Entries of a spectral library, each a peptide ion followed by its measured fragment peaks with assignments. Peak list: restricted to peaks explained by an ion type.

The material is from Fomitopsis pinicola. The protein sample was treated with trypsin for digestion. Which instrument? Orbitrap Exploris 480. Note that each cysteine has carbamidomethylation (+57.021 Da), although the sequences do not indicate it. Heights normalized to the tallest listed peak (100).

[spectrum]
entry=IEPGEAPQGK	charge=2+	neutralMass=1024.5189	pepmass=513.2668
peak	m/z	INTENSITY	Annotation
1	129.103	24	y1-H2O
2	147.112	14	y1
3	155.082	12	internal PG
4	204.134	9	y2
5	215.139	48	a2
6	226.118	9	internal PQ
7	243.135	26	b2
8	355.162	12	internal PGEA
9	392.204	100	y8^2
10	429.247	42	y4
11	500.286	21	y5
12	629.329	8	y6
13	686.349	51	y7
14	783.401	54	y8
Posterior probability: 99%